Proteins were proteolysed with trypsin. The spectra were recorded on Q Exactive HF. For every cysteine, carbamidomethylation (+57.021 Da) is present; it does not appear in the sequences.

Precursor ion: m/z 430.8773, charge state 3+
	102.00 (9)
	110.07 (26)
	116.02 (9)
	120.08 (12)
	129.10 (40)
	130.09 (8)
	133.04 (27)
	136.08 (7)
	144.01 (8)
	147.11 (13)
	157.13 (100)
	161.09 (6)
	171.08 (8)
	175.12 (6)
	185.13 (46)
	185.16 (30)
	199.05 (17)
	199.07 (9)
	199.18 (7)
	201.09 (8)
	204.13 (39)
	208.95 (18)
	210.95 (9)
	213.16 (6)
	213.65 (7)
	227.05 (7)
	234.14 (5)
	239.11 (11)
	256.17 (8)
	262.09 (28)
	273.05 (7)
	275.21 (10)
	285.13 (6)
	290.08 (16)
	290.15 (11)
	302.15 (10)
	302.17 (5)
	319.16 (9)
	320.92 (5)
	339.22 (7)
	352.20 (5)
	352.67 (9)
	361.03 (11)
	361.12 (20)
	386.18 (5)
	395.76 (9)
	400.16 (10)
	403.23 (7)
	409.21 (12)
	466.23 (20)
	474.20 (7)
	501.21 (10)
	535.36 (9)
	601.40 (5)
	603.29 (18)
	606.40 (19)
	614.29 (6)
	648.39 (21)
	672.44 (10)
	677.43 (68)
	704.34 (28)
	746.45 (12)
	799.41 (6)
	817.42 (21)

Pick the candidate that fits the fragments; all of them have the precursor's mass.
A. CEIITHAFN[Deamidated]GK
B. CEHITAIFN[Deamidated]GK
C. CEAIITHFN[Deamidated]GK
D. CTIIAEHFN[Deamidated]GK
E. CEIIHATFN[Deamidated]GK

C
The b and y ion matches total 5 for A, 5 for B, 13 for C, 7 for D and 5 for E.

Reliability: secure
Labelled peaks: {"y1": 147.11, "y2": 204.13, "y3": 319.16, "y4": 466.23, "y5": 603.29, "y5++": 302.15, "y6": 704.34, "y6++": 352.67, "y7": 817.42, "y7++": 409.21, "b2": 290.08, "b3": 361.12, "b4": 474.20, "y1-H2O": 129.10, "y1-NH3": 130.09, "y7-H2O": 799.41, "a1": 133.04, "a2": 262.09, "internal ITH": 352.20, "internal THF": 386.18, "internal HFN[Deamidated]": 400.16, "internal THFN[Deamidated]": 501.21, "imm. H": 110.07, "imm. F": 120.08}